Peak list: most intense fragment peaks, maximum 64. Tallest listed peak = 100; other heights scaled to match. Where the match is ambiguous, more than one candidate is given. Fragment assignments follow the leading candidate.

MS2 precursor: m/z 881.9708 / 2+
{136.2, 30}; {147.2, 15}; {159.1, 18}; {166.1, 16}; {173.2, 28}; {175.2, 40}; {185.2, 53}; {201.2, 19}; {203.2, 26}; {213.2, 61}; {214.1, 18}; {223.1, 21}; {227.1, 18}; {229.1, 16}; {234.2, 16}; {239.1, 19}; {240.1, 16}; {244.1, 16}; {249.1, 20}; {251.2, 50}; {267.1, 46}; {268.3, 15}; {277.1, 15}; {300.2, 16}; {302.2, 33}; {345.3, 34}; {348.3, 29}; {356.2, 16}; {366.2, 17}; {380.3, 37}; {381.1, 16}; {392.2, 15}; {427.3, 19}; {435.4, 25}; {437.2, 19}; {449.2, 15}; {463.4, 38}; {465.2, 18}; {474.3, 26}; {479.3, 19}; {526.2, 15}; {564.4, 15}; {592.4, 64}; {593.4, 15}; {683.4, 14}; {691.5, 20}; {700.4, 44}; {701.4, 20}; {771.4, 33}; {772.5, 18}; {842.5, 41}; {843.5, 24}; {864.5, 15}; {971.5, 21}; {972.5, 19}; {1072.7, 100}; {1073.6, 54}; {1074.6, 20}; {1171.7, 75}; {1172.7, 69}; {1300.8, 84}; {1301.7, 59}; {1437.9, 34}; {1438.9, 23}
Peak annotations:
ion	m/z
y1	175.2
a2	185.2
b2	213.2
y3	345.3
a4	435.4
b4	463.4
y4	474.3
a5	564.4
b5	592.4
b5 isotope	593.4
y6-NH3	683.4
b6	691.5
y6	700.4
y6 isotope	701.4
y7	771.4
y7 isotope	772.5
y8	842.5
y8 isotope	843.5
y9	971.5
y10	1072.7
y10 isotope	1073.6
y11	1171.7
y11 isotope	1172.7
y12	1300.8
y12 isotope	1301.7
y13	1437.9
y13 isotope	1438.9
Candidate: VIIHEVTEAAPEEAVR (very strong, 99%)
Formula: C77H127N21O26
Monoisotopic mass: 1761.9261 Da
Mass error: +0.5 ppm
Cleavages seen: 12 of 15
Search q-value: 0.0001
Source protein: Splicing factor 45 (409696, A0A7M7R3W0)
Residues: 321-336
Taxon: Apis mellifera

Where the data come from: The sample under study is from Apis mellifera. Sample details: material: hemocytes; extract: cell-surface tryptic shaving peptides. Proteins were cut into peptides with trypsin. Spectra were recorded on Orbitrap Exploris 240 using HCD fragmentation. The fragment scans are low resolution (about ±0.5 m/z).